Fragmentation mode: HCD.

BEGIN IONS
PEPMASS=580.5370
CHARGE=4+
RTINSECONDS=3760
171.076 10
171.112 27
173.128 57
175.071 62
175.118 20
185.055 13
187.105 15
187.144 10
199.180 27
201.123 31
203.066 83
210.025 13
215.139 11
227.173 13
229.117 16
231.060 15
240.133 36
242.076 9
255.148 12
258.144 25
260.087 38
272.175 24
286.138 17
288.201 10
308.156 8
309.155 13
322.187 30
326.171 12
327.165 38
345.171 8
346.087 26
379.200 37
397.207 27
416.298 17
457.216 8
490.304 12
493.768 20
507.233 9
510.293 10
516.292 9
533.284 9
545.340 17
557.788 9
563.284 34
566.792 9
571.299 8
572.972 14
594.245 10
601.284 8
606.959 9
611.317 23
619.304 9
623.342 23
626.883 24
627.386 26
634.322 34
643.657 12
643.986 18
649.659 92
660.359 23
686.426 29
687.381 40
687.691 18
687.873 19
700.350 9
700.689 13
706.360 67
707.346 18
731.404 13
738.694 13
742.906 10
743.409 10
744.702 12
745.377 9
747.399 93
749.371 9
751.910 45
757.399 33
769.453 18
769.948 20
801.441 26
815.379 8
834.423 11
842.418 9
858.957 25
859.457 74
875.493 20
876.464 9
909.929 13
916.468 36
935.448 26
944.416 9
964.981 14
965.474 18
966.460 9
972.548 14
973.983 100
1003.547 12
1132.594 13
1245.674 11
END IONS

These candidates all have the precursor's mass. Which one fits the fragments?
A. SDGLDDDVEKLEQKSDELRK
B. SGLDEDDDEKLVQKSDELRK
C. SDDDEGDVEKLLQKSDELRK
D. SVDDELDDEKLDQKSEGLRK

A
Matched b and y fragment ions: 23 for A, 10 for B, 9 for C and 3 for D.

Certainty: 0.99
Labelled peaks:
  171.112 internal GL
  175.071 a2
  185.055 b2-H2O
  201.123 internal LD-CO
  203.066 b2
  229.117 internal LD
  231.060 internal DD
  240.133 internal EK-H2O
  242.076 b3-H2O
  258.144 internal EK
  260.087 b3
  286.138 internal DGL
  346.087 internal DDD
  416.298 y3
  493.768 y8-NH3++
  545.340 y4
  557.788 y9-H2O++
  566.792 y9++
  572.972 y14+++
  611.317 y15+++
  623.342 y10++
  649.659 y16+++
  660.359 y5
  687.381 y11++
  706.360 y18+++
  742.906 y12-H2O++
  743.409 y12-H2O++ isotope
  744.702 y19+++
  747.399 y6
  751.910 y12++
  801.441 y13++
  858.957 y14++
  875.493 y7
  916.468 y15++
  964.981 y16-H2O++
  965.474 y16-NH3++
  973.983 y16++
  1003.547 y8
  1132.594 y9
  1245.674 y10